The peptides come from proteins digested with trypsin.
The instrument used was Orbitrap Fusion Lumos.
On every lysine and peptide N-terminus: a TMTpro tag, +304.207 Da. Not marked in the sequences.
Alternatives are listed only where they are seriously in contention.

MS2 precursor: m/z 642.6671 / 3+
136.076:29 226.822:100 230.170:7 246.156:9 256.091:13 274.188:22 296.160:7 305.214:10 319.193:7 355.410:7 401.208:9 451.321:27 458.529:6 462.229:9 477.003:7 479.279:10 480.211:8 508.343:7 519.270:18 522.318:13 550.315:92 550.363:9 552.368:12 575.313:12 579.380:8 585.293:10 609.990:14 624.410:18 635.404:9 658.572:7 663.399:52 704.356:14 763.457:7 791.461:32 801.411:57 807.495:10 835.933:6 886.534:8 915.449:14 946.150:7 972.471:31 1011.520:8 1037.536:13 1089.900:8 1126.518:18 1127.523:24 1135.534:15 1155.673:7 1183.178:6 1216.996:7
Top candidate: SSAIQYGNPEISEAR
Chance of being right: 99%
Modifications: only the fixed ones
Cleavages seen: 11 of 14
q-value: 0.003
From protein: UDP-N-acetylmuramate--L-alanine ligase (murC, P61676)
Species: Bdellovibrio bacteriovorus
Specificity: one end was not made by the enzyme
Peak assignments:
  550.315 b3
  801.411 y7
  663.399 b4
  791.461 b5
  972.471 y9
  136.076 imm. Y
  1135.534 y10
  704.356 y6
  915.449 y8
  522.318 a3
  575.313 y5
  479.279 b2
  305.214 cleaved tag
  401.208 y7^2
  246.156 y2
  635.404 a4
  462.229 y4
  763.457 a5